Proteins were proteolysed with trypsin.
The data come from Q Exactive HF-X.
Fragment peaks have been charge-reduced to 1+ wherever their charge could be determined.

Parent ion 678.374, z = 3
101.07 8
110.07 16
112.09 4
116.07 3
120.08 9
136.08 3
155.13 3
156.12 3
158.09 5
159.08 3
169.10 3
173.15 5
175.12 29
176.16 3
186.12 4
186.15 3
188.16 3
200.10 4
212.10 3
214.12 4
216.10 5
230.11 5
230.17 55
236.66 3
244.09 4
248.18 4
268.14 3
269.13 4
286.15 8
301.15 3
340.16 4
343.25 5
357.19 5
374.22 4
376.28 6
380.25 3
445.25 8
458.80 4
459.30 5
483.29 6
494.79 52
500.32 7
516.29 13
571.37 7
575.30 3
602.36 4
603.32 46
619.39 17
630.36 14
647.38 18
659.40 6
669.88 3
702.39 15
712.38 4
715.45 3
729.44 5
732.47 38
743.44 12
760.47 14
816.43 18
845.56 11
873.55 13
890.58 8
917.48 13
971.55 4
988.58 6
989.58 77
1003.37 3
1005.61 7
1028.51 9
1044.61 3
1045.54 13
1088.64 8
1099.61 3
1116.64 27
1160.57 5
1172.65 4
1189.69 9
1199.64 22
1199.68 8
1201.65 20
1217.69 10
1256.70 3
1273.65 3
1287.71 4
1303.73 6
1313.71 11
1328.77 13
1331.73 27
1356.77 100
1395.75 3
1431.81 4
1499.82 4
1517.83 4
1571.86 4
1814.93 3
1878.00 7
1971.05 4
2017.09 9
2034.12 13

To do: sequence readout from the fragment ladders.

From precursor m/z 678.374 and charge 3+, the neutral mass comes to 2032.100 Da.

Beginning at water plus a proton (19.018), read the y ions from the C-terminus:
y1 175.12: +156.10 = R
y3 374.22: +199.10 = possibly A + Q
y4 445.25: +71.03 = A
y5 516.29: +71.04 = A
y6 603.32: +87.03 = S
y7 702.39: +99.07 = V
y8 816.43: +114.04 = N
y9 917.48: +101.05 = T
y10 1045.54: +128.06 = Q
y11 1160.57: +115.03 = D
y12 1273.65: +113.08 = L/I
From the last y ion to the whole peptide (MH+): 759.46 = a stretch that the mass alone does not identify

b-ion series, N-terminus onward, starting at 1.007 (a proton):
b2 500.32: +499.31 = possibly N + R, after taking off the terminal +229.16
b3 647.38: +147.06 = F
b4 760.47: +113.09 = L/I
b5 873.55: +113.08 = L/I
b6 988.58: +115.03 = D
b7 1116.64: +128.06 = Q
b8 1217.69: +101.05 = T
b9 1331.73: +114.04 = N
b11 1517.83: +186.10 = possibly S + V

That gives <499.31>FLLDQTNVSAA<199.10>R; these steps do not settle the rest. L stands for leucine or isoleucine, which have the same mass.

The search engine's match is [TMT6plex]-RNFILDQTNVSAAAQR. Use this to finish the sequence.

Gap 499.31 -> [TMT6plex]-RN (499.307)
Gap 199.10 -> AQ (199.096)
Total: 2032.102 Da calculated, 2032.100 Da from the precursor.

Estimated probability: 99%
Peaks accounted for: 230.17 is intact tag, 494.79 is b6^2, 603.32 is y6, 732.47 is a4, 175.12 is y1, 1331.73 is b9, 1116.64 is b7, 647.38 is b3, 816.43 is y8, 619.39 is a3, 702.39 is y7, 630.36 is b3-17, 760.47 is b4, 516.29 is y5, 873.55 is b5, 917.48 is y9, 1045.54 is y10, 743.44 is b4-17, 845.56 is a5, 1217.69 is b8, 1028.51 is y10-17, 120.08 is immonium F, 1189.69 is a8, 101.07 is immonium Q, 1199.68 is b8-18, 445.25 is y4, 1088.64 is a7, 286.15 is y2-17, 500.32 is b2, 988.58 is b6, 483.29 is b2-17, 1303.73 is a9, 216.10 is internal-TN, 1160.57 is y11, 158.09 is y1-17, 230.11 is internal-QT, 357.19 is y3-17, 971.55 is b6-17, 200.10 is internal-AQ, 1517.83 is b11, 374.22 is y3, 1499.82 is b11-18, 186.12 is internal-NV-28, 244.09 is internal-DQ, 112.09 is immonium R-17, 214.12 is internal-NV, 1099.61 is b7-17, 301.15 is internal-NVS, 1273.65 is y12, 212.10 is internal-QT-18, 159.08 is internal-SA